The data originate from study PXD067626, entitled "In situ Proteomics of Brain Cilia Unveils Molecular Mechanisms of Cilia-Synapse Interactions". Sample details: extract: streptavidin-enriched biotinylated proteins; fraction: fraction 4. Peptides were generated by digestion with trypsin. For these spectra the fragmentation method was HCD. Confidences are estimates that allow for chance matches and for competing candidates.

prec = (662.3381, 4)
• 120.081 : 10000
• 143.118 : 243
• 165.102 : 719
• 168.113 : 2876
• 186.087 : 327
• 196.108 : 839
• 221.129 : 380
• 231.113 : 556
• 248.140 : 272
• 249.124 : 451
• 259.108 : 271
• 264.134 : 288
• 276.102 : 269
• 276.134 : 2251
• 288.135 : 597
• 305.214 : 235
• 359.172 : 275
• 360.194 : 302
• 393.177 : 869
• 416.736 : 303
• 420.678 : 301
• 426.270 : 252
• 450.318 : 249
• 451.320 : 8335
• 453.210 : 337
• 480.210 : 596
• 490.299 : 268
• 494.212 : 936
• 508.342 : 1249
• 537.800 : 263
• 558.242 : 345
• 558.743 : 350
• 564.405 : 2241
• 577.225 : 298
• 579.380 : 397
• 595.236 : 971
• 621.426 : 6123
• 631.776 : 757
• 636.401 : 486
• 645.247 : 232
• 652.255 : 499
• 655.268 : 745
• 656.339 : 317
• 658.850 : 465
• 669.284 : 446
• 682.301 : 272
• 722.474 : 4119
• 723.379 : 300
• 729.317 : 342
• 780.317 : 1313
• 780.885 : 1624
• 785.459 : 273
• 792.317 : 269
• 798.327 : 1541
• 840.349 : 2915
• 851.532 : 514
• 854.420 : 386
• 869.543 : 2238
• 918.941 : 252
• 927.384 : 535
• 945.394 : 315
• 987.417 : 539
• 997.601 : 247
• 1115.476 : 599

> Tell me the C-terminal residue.
Lysine, symbol K.

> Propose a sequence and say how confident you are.
1. [+304.2071]-YHNLLEGGQEDFESSGAGK[+304.2071]: 0.99

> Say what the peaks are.
451.320 y1, 508.342 y2, 579.380 y3, 636.401 y4, 360.194 b3++, 416.736 b4++, 537.800 b6++, 658.850 b9++, 723.379 b10++, 780.885 b11++, 854.420 b12++, 918.941 b13++, 186.087 GAG internal, 120.081 immonium F, 305.214 tag ion

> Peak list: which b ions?
b3, b4, b6, b9, b10, b11, b12 and b13.